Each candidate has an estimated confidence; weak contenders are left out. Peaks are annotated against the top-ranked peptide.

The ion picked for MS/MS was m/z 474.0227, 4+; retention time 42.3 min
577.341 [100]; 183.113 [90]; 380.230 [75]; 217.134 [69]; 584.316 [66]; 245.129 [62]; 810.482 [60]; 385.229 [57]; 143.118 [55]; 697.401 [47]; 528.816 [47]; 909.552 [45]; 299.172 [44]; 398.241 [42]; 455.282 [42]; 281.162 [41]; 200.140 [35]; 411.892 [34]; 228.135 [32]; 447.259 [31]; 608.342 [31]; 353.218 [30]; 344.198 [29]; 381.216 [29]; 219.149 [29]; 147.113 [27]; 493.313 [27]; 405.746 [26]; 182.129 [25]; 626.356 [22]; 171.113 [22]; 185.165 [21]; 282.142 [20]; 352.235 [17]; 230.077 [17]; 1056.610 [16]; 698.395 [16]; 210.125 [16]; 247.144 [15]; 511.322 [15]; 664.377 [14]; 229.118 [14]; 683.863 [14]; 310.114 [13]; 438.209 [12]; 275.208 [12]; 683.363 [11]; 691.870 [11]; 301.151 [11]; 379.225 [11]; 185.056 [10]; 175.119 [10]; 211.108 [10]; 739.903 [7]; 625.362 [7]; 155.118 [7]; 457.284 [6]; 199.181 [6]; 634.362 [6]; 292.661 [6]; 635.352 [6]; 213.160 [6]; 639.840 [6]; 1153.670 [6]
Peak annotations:
147.113 y1 +K
275.208 y2 +K
447.259 y3 +D(+57.02)
584.316 y4 +H
292.661 y4^2+
697.401 y5 +L
810.482 y6 +L
405.746 y6^2+
909.552 y7 +V
455.282 y7^2+
1056.610 y8 +F
528.816 y8^2+
1153.670 y9 +P
577.341 y9^2+
385.229 y9^3+
634.362 y10^2+ +N
691.870 y11^2+ +D
228.135 b2 +QV
299.172 b3 +A
398.241 b4 +V
511.322 b5 +L
626.356 b6 +D
625.362 y10-18^2+
683.363 y11-17^2+
739.903 y12-17^2+
210.125 b2-18
211.108 b2-17
281.162 b3-18
282.142 b3-17
380.230 b4-18
381.216 b4-17
493.313 b5-18
608.342 b6-18
200.140 a2
143.118 internal VA-28
171.113 internal VA
185.165 internal VL-28
213.160 internal VL
217.134 internal PF-28
219.149 internal FV-28
229.118 internal LD
230.077 internal DN
245.129 internal PF
247.144 internal FV
301.151 internal D(+57.02)K
310.114 internal HD(+57.02)
344.198 internal PFV
438.209 internal HD(+57.02)K
457.284 internal PFVL
683.863 y11-17^2+ M+1
Best hit: QVAVLDNPFVLLHD(+57.02)KK
P(correct): 0.75
Next best: QVAVLDNPFVLLH(+57.02)DKK [0.10]; other [0.15]
Precursor neutral mass: 1892.062 Da

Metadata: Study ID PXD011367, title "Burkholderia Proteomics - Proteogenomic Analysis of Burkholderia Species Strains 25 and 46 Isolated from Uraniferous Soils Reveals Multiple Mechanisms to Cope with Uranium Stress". The material is from Burkholderia sp. H5.7(2011). Sample details: strain: SRS-46; genome: SAMN08567954; material: cells; treatment: untreated (no uranium); dose: 0 µM uranium; time: 1 day; medium: 4 M medium with 0.04% yeast extract. The protease used was trypsin. The instrument was Q Exactive.